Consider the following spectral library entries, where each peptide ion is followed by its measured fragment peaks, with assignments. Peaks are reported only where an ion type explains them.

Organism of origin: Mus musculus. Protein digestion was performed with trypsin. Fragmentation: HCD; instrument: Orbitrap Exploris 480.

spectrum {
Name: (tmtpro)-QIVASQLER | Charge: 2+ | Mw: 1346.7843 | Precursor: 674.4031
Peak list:
175.120 = 999 y1+
433.275 = 591 b1+
546.360 = 518 b2+
645.429 = 501 b3+
915.530 = 501 y8+
716.467 = 319 b4+
802.446 = 314 y7+
703.377 = 305 y6+
931.556 = 249 b6+
400.221 = 183 y3-NH3+
158.093 = 140 y1-NH3+
803.500 = 138 b5+
632.339 = 130 y5+
287.137 = 120 y2-NH3+
417.248 = 104 y3+
305.216 = 102 tag ion
405.281 = 101 a1+
665.397 = 100 p-H2O++
518.366 = 91 a2+
913.547 = 88 b6-H2O+
304.163 = 87 y2+
}
Estimated probability: 99%